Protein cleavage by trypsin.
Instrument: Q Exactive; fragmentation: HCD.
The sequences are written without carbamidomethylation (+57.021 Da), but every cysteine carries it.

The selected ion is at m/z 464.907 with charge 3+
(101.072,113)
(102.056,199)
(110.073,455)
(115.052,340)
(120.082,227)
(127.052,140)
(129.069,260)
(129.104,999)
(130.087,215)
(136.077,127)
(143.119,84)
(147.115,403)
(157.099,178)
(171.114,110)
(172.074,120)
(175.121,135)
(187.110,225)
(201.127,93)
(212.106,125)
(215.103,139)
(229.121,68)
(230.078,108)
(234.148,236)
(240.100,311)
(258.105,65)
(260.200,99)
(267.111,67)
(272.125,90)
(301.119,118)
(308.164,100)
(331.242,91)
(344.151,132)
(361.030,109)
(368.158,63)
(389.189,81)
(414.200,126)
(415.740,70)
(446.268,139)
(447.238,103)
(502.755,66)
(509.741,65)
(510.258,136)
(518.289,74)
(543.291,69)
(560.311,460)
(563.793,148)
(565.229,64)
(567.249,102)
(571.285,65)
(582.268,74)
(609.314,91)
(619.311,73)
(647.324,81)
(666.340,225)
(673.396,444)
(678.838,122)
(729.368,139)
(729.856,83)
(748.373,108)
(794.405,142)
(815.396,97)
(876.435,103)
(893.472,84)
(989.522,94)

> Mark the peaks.
y1 = 175.121, y5 = 609.314, y6 = 666.340, y7 = 794.405, y8 = 893.472, y8(2+) = 447.238, b2 = 157.099, b3 = 272.125, y7-17(2+) = 389.189, y8-17 = 876.435, y9-18(2+) = 502.755, a2 = 129.104, int DVE = 344.151, Q immonium = 101.072, E immonium = 102.056, H immonium = 110.073

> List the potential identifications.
{"GVDVEVQGPHEAR": 0.99}

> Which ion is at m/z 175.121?
That's y1 at m/z 175.121, in other words the last residue (R), charge 1+.

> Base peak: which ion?
m/z 129.104 = a2; the first 2 residues (GV), charge 1+, minus CO.